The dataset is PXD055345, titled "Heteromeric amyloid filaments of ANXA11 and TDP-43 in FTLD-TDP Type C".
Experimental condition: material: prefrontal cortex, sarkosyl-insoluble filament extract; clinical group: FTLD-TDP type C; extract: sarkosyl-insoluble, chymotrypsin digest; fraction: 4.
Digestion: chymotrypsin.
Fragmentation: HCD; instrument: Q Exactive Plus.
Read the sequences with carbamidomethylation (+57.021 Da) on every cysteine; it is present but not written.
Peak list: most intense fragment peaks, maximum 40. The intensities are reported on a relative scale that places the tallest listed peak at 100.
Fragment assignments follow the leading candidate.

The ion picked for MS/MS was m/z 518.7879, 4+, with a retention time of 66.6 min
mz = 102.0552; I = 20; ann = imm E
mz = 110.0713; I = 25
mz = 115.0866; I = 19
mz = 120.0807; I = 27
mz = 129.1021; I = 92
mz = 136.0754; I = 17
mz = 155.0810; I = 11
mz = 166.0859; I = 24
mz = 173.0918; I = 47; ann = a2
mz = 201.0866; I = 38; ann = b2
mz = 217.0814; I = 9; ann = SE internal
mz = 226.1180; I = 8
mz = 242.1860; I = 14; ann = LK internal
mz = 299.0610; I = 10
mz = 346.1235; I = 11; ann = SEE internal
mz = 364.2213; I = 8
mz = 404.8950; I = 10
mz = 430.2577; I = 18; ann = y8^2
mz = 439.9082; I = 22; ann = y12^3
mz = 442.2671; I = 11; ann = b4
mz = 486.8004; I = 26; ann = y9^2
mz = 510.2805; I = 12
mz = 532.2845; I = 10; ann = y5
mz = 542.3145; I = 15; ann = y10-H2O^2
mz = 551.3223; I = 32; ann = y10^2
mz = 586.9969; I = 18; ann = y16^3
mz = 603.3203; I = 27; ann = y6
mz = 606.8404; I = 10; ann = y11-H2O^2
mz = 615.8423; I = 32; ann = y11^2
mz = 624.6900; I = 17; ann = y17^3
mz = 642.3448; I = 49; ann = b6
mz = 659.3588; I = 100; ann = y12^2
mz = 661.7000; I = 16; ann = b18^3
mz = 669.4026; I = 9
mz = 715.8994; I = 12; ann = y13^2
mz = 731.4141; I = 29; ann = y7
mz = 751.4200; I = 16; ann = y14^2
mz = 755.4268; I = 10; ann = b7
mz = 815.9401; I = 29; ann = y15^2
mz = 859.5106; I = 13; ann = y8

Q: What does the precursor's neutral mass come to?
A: It comes to 2071.122 Da, via (m/z − 1.00728) × 4.

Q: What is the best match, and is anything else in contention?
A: AELKEALSEEIKKAQRTGA, probability 0.99